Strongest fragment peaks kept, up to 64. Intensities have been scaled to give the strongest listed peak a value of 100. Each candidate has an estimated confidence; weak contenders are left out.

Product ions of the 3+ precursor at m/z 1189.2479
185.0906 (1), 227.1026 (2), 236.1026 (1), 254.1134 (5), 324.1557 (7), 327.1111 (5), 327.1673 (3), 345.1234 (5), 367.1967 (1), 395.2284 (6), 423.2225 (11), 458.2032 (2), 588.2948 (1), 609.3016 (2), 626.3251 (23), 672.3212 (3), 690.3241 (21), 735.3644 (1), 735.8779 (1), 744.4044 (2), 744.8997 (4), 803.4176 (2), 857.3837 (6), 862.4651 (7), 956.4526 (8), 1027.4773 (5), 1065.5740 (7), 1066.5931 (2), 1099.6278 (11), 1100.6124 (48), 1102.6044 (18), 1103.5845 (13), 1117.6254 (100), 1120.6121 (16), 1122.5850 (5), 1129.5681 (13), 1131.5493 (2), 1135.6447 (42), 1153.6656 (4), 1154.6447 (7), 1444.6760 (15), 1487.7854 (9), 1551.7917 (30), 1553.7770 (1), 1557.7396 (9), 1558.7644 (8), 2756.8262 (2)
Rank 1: INSFEEHVASTSAALPSC(cam)LPPEVPTQLPGQNM(ox)K 0.90
Mods: carbamidomethylation on C18 and oxidation on M32 | Chemical formula: C154H245N41O52S2 | Mass error: -0.3 ppm | Explained intensity: 36% | Backbone bonds with an ion: 9 of 32 | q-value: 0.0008 | Species: Homo sapiens | Precursor neutral mass: 3564.722 Da | Residues whose order the peaks leave open: I1-H7, S10-A14, P16-L19, P20-V23, P24-Q26, P28-K33
Assignments:
1551.7917,y(14)
626.3251,y(6)-CH4SO
690.3241,y(6)
1444.6760,b(14)
1129.5681,y(10)
423.2225,int. PPEV
1557.7396,b(15)
1487.7854,y(14)-CH4SO
956.4526,b(8)
324.1557,int. PPE
1065.5740,y(10)-CH4SO
857.3837,b(7)
345.1234,int. PSC(cam)
327.1111,int. PSC(cam)-H2O
1027.4773,b(9)
327.1673,int. PTQ
803.4176,y(7)

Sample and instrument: The material is from Homo sapiens. Experimental condition: strain: SupT1; material: Flag immunoprecipitate from cell lysate. The proteins were cleaved with trypsin. Which instrument? Q Exactive. Fragments with a clear isotope pattern were recalculated as singly charged ions.